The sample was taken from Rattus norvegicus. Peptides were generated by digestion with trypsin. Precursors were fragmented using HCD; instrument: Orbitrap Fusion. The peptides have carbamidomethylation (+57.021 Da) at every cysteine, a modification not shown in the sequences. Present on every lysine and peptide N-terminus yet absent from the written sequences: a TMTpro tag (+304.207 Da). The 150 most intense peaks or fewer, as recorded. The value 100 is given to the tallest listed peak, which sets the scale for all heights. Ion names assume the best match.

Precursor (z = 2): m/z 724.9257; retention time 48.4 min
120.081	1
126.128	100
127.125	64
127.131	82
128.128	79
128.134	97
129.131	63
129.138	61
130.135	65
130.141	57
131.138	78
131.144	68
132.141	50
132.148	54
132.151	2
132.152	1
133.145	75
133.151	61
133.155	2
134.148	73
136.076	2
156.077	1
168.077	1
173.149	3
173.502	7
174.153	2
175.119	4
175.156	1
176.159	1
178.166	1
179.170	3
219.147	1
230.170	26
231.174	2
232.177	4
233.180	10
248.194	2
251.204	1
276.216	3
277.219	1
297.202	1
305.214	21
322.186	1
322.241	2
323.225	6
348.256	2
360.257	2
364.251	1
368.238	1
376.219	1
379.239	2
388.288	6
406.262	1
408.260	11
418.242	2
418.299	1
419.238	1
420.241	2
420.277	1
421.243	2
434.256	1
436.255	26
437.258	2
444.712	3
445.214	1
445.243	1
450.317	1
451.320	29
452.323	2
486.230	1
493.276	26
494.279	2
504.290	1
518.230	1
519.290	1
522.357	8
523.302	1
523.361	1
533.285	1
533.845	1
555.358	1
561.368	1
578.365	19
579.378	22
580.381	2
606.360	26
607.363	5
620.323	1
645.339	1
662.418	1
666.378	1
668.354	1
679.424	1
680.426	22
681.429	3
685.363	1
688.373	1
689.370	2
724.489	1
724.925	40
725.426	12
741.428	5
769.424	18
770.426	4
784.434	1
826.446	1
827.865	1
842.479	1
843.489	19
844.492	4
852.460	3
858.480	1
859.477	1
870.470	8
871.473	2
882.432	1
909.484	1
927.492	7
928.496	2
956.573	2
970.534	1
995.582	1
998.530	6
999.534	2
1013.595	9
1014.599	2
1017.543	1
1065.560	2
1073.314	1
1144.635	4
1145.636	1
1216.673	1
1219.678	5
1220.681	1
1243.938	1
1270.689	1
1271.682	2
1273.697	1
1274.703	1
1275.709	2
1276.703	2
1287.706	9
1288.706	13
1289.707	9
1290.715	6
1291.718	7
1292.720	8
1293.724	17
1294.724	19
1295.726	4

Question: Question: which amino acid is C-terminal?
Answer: K, that is, lysine.

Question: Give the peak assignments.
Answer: 451.32 [y(1) +K]; 522.36 [y(2) +A]; 579.38 [y(3) +G]; 680.43 [y(4) +T]; 843.49 [y(5) +Y]; 956.57 [y(6) +I]; 1013.60 [y(7) +G]; 436.26 [b(1) +M]; 493.28 [b(2) +G]; 606.36 [b(3) +I]; 769.42 [b(4) +Y]; 870.47 [b(5) +T]; 927.49 [b(6) +G]; 998.53 [b(7) +A]; 561.37 [y(3)-H2O]; 662.42 [y(4)-H2O]; 995.58 [y(7)-H2O]; 852.46 [b(5)-H2O]; 909.48 [b(6)-H2O]; 408.26 [a(1)]; 578.37 [a(3)]; 741.43 [a(4)]; 842.48 [a(5)]; 970.53 [a(7)]; 724.93 [parent++]; 136.08 [Imm-Y]; 305.21 [cleaved tag]; 126.13 [tag reporter]; 127.13 [tag reporter]; 127.13 [tag reporter]; 128.13 [tag reporter]; 128.13 [tag reporter]; 129.13 [tag reporter]; 129.14 [tag reporter]; 130.14 [tag reporter]; 130.14 [tag reporter]; 131.14 [tag reporter]; 131.14 [tag reporter]; 132.14 [tag reporter]; 132.15 [tag reporter]; 132.15 [tag reporter]; 132.15 [tag reporter]; 133.15 [tag reporter]; 133.15 [tag reporter]; 133.16 [tag reporter]; 134.15 [tag reporter]; 437.26 [b(1) M+1]; 452.32 [y(1) M+1]; 494.28 [b(2) M+1]; 523.36 [y(2) M+1]; 580.38 [y(3) M+1]; 607.36 [b(3) M+1]; 681.43 [y(4) M+1]; 725.43 [parent++ M+1]; 770.43 [b(4) M+1]; 844.49 [y(5) M+1]; 871.47 [b(5) M+1]; 928.50 [b(6) M+1]; 999.53 [b(7) M+1]; 1014.60 [y(7) M+1]

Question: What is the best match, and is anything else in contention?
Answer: MGIYTGAK - 99%

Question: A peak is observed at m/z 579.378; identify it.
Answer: At m/z 579.378: y(3), corresponding to the last 3 residues (GAK), charge 1+.

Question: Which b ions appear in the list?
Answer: b1, b2, b3, b4, b5, b6 and b7.